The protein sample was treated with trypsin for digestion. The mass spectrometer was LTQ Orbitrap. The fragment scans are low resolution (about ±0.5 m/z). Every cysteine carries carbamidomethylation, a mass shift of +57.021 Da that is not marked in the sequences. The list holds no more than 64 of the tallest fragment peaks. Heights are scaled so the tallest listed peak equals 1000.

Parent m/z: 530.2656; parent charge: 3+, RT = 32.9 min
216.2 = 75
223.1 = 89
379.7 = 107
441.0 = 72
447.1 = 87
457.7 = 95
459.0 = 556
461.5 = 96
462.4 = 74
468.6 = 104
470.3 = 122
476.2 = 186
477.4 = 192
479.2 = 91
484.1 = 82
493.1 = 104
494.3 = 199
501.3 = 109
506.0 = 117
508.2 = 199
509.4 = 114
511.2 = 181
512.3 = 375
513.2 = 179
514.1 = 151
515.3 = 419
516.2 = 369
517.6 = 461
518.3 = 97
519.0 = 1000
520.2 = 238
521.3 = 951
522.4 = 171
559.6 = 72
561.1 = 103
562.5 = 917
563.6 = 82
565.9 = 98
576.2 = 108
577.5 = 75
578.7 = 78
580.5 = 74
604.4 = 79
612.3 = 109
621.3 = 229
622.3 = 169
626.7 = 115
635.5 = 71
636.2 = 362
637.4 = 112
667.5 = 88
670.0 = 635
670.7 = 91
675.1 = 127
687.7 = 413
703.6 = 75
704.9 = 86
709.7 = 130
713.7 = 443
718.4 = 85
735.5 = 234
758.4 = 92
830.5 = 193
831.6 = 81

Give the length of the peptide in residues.
A total of 13 residues.

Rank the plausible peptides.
{"YSSKPYKVDNMTR": "99%"}

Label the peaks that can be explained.
521.3 [y4]; 636.2 [y5]; 735.5 [y6]; 562.5 [y9^2]; 626.7 [y10^2]; 670.0 [y11^2]; 713.7 [y12^2]; 477.4 [b8^2]; 223.1 [a2]; 522.4 [y4 M+1]; 637.4 [y5 M+1]

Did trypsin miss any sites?
1: after K7.

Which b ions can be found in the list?
b8.